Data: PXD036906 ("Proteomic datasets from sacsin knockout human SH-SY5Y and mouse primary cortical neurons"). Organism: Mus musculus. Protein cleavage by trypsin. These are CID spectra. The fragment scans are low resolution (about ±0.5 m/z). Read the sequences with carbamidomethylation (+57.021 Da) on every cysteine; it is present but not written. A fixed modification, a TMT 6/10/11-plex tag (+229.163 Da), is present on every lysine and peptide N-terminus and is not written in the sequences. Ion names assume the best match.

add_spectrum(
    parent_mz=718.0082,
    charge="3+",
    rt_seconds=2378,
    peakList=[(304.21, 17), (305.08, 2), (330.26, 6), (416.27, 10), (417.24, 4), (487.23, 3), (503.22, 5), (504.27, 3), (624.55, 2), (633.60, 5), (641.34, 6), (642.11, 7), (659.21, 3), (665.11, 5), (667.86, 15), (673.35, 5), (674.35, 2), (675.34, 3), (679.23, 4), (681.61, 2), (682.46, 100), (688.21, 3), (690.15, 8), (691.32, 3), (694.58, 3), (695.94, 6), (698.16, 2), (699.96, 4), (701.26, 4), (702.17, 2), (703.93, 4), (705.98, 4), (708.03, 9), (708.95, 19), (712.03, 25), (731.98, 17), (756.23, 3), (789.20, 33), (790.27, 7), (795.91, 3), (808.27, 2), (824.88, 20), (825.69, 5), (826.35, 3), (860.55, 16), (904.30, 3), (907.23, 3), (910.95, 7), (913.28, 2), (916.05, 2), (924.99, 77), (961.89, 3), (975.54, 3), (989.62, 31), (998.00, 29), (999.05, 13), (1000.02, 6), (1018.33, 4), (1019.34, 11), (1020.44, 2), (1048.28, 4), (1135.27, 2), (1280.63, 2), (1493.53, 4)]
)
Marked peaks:
* 304.21 = y2
* 690.15 = y5
* 789.20 = y6
* 904.30 = y7
* 1048.28 = y9
* 1135.27 = y10
* 1493.53 = y14
* 503.22 = b3
* 659.21 = b4
* 330.26 = b4^2
* 756.23 = b5
* 682.46 = b12^2
* 731.98 = b13^2
* 824.88 = b14^2
* 860.55 = b15^2
* 924.99 = b16^2
* 989.62 = b17^2
* 826.35 = b6-NH3
* 913.28 = b7-NH3
* 712.03 = prec-H2O^3
* 691.32 = y5 isotope
* 790.27 = y6 isotope
Top candidate: GSERPSSSSGSDVWAEER
Estimated probability: 99%
Molecular formula: C85[13C]4H139N26[15N]O35; Precursor mass error: -0.2 ppm; Matched intensity: 62%; Backbone bonds with an ion: 12 of 17; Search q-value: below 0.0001; Source protein: Tudor domain-containing protein 3 (Tdrd3, Q91W18); Location: 450-467; Organism: Mus musculus; Precursor neutral mass: 2151.003 Da; Stretches of unproven order: G1-E3, G10-S11